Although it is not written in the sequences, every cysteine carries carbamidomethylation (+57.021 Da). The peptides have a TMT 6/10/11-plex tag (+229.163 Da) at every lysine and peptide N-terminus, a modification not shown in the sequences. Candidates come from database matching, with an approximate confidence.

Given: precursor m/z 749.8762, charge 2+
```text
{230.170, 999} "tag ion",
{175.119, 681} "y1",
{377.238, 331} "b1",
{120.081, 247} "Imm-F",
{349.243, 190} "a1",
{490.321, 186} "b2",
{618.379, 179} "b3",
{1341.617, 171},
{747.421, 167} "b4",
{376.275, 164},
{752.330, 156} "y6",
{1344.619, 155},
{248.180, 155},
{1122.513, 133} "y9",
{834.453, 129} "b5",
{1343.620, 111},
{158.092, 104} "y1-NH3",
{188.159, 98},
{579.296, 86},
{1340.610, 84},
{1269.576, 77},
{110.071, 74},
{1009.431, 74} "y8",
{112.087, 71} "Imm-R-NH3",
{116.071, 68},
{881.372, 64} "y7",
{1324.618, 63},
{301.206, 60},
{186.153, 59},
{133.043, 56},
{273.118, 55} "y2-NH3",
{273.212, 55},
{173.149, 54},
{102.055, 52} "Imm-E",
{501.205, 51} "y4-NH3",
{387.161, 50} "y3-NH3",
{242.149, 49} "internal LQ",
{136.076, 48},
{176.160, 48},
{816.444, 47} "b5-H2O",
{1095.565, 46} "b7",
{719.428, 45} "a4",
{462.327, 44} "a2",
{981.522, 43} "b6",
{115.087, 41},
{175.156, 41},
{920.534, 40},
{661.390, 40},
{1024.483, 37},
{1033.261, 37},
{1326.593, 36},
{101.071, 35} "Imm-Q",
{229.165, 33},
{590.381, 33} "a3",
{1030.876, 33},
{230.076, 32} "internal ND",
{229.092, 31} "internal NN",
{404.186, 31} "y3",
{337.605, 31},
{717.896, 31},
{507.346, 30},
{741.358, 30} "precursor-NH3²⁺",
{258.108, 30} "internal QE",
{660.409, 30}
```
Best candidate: FLQESFNNDR
Match probability: 0.99
PTMs: only the fixed ones
Chemical formula: C63[13C]4H100N17[15N]O21
Theoretical neutral mass: 1497.7415 Da
Error: -2.4 ppm
Matched intensity: 67%
Bonds covered: 8 of 9
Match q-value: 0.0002
Order not fixed by the main ion series: N8-D9

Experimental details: organism=Mus musculus. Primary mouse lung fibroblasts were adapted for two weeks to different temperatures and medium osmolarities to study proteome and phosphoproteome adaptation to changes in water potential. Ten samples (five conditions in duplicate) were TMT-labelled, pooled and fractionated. Recorded for this sample: material: primary lung fibroblasts; tmt channels: control, hypoosmotic, hyperosmotic, low temperature, high temperature (duplicates) mixed in one run. The sample was digested using trypsin. The instrument in this experiment was Q Exactive; ions were fragmented by HCD.